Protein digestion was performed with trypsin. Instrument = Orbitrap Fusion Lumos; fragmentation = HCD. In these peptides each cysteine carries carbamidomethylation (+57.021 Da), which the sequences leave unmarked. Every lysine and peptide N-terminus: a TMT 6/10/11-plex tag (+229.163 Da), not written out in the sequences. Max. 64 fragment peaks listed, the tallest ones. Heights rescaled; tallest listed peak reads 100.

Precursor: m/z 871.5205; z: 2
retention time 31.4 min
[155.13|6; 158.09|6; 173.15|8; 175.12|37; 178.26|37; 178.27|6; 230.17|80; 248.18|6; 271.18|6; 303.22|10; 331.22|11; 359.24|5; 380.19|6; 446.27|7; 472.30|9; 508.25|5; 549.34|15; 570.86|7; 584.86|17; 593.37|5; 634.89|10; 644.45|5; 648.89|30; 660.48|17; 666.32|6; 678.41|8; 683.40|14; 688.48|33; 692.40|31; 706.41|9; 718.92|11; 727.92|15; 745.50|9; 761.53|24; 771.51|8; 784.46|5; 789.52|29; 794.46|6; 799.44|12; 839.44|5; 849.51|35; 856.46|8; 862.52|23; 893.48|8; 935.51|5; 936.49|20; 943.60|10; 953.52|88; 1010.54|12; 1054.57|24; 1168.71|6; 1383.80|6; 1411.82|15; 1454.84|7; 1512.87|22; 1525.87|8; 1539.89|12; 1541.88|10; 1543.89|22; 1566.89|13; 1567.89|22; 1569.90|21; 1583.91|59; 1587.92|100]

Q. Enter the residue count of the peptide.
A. Its length is 13 residues.

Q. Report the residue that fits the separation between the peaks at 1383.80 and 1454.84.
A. The step is 71.04; alanine (A) has residue mass 71.04 and matches it.

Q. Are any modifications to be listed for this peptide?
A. No, none.

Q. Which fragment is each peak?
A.
y1 +R: 175.12
y3 +AL: 359.24
y4 +S: 446.27
y8: 799.44
y9 +G: 856.46
y10 +P: 953.52
y11 +T: 1054.57
y12 +K: 1411.82
y12^2+: 706.41
b1 +T: 331.22
b2 +K: 688.48
b3 +T: 789.52
b5 +PG: 943.60
b7^2+ +PG: 549.34
b8 +A: 1168.71
b8^2+: 584.86
b9^2+ +Q: 648.89
b10 +S: 1383.80
b10^2+: 692.40
b11 +A: 1454.84
b11^2+: 727.92
b12^2+ +L: 784.46
y1-17: 158.09
y2-17: 271.18
y9-17: 839.44
y10-18: 935.51
y10-17: 936.49
b3-18: 771.51
b10-18^2+: 683.40
b11-18^2+: 718.92
a1: 303.22
a2: 660.48
a3: 761.53
p-18^2+: 862.52
PGPGA internal: 380.19
PGPGAQ internal: 508.25
intact tag: 230.17

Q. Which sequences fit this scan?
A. TKTPGPGAQSALR (99%)

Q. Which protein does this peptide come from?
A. Small ribosomal subunit protein uS11 (RPS14, P62265), residues 105 to 117; number of other genes with the same peptide: 2.

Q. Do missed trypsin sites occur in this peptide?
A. Cleavage was missed after K2, for a total of 1.

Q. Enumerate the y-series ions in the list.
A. y1, y3, y4, y8, y9, y10, y11 and y12.